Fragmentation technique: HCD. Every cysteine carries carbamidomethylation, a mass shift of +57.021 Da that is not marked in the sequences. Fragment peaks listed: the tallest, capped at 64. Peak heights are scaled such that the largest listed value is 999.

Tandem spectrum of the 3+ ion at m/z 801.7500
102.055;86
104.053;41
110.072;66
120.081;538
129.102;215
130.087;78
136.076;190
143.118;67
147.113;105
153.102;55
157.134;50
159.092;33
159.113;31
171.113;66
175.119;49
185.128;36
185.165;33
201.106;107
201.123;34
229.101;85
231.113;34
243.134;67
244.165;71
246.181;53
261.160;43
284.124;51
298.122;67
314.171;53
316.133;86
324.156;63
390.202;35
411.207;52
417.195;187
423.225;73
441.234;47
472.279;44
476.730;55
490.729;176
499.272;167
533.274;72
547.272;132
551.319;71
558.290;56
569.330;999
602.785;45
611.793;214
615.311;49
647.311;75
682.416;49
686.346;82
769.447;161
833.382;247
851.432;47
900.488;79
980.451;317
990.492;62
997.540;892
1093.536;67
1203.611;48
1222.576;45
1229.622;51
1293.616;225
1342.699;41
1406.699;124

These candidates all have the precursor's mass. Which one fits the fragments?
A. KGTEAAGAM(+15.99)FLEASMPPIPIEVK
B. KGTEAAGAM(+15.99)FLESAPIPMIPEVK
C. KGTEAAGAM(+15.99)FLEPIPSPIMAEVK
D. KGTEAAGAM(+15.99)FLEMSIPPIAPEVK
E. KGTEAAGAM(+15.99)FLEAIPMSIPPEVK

KGTEAAGAM(+15.99)FLEAIPMSIPPEVK, candidate E. Matching b and y ions: 15 for A, 14 for B, 13 for C, 14 for D and 23 for E.

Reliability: confident, 99%
Ions assigned:
- 147.113: y1 +K
- 246.181: y2 +V
- 472.279: y4 +PE
- 569.330: y5 +P
- 682.416: y6 +I
- 769.447: y7 +S
- 900.488: y8 +M
- 997.540: y9 +P
- 499.272: y9^2
- 558.290: b6
- 615.311: b7 +G
- 686.346: b8 +A
- 833.382: b9 +M(+15.99)
- 417.195: b9^2
- 980.451: b10 +F
- 490.729: b10^2
- 1093.536: b11 +L
- 547.272: b11^2
- 1222.576: b12 +E
- 611.793: b12^2
- 1293.616: b13 +A
- 647.311: b13^2
- 1406.699: b14 +I
- 129.102: y1-H2O
- 130.087: y1-NH3
- 551.319: y5-H2O
- 602.785: b12-H2O^2
- 1229.622: b13-CH4SO
- 1342.699: b14-CH4SO
- 157.134: int. AI-CO
- 185.128: int. AI
- 201.106: int. PM-CO
- 201.123: int. SI
- 229.101: int. PM
- 243.134: int. LE
- 261.160: int. FL
- 298.122: int. PMS-H2O
- 314.171: int. LEA
- 316.133: int. PMS
- 324.156: int. PPE
- 390.202: int. FLE
- 423.225: int. PPEV
- 102.055: immonium E
- 104.053: immonium M
- 120.081: immonium F